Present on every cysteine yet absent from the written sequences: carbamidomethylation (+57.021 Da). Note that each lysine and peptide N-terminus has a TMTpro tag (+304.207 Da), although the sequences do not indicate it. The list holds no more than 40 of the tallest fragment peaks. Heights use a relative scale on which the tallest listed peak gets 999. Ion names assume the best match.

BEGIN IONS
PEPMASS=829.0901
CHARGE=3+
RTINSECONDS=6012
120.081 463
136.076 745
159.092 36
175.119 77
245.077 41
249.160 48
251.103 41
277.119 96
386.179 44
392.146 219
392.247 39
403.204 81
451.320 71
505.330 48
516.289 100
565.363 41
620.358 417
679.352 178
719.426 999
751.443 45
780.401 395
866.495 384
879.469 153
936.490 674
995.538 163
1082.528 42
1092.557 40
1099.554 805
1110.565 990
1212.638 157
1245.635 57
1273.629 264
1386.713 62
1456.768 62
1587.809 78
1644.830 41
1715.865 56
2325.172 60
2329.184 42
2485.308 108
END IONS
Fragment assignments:
175.119	y1 +R
403.204	y3 +NN
516.289	y4 +I
679.352	y5 +Y
780.401	y6 +T
879.469	y7 +V
936.490	y8 +G
1099.554	y9 +Y
1212.638	y10 +I
392.247	b1 +S
505.330	b2 +I
620.358	b3 +D
719.426	b4 +V
866.495	b5 +F
995.538	b6 +E
1110.565	b7 +D
1273.629	b8 +Y
1386.713	b9 +I
386.179	y3-NH3
1082.528	y9-NH3
1092.557	b7-H2O
1245.635	a8
245.077	ED internal
277.119	FE internal
392.146	FED internal
120.081	imm(F)
136.076	imm(Y)
Candidate sequences:
1. SIDVFEDYIYGVTYINNR, very high, 99%
Mods: only the fixed ones; Molecular formula: C108[13C]7H170N24[15N]2O35; Error: -0.5 ppm; Protein match: Prolow-density lipoprotein receptor-related protein 1 (Lrp1, G3V928); Location: 4095-4112; Organism: Rattus norvegicus; Measured neutral mass: 2484.248 Da; Peptide ends: one end was not made by the enzyme; Order taken from the database: none

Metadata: The sample derives from Rattus norvegicus. Conditions of this sample: material: hippocampus; time: aged (70 weeks old at start); tmt mix: ethanol gavage and water gavage rats; fraction: 4. Proteolytic enzyme: trypsin. Run on Q Exactive HF.